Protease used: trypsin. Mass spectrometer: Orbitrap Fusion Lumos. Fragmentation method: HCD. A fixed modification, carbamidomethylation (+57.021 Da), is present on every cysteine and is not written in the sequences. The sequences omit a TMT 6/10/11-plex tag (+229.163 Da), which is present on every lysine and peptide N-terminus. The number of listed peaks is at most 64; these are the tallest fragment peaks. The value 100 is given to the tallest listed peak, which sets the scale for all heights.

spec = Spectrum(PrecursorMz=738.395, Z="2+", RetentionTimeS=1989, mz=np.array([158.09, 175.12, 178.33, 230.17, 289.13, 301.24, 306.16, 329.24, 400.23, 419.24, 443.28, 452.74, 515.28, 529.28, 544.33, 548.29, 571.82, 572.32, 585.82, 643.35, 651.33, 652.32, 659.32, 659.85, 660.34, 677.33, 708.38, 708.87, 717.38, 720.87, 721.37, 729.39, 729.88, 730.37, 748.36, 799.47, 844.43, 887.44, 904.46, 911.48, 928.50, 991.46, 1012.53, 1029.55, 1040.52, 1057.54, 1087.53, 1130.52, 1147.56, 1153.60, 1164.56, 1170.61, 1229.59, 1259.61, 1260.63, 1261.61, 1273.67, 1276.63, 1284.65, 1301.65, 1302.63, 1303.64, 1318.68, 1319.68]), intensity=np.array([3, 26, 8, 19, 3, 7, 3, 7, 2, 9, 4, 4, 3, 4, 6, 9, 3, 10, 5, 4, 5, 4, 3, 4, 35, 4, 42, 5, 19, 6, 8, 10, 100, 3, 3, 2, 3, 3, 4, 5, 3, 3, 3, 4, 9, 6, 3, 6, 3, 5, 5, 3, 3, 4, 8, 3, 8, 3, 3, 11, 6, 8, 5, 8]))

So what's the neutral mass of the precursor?
It comes to 1474.775 Da, via (m/z − 1.00728) × 2.

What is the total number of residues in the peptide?
10 amino acid residues.

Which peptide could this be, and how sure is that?
VNEAREELMR (prob. 99%)

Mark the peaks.
729.88	precursor-NH3++
175.12	y1+
230.17	cleaved tag
729.39	precursor-H2O++
572.32	b3+
1040.52	b7-NH3+
548.29	y4+
419.24	y3+
329.24	b1+
301.24	a1+
1130.52	y9-NH3+
544.33	a3+
1057.54	b7+
1153.60	b8-NH3+
911.48	b6-NH3+
585.82	b8++
651.33	b9++
1029.55	a7+
529.28	b7++
904.46	y7+
443.28	b2+
452.74	y7++
643.35	b4+
677.33	y5+
887.44	y7-NH3+
928.50	b6+
306.16	y2+
1147.56	y9+
158.09	y1-NH3+
1284.65	b9-NH3+
659.32	y5-H2O+
289.13	y2-NH3+
799.47	b5+
400.23	b5++

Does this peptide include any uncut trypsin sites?
1 skipped, after R5.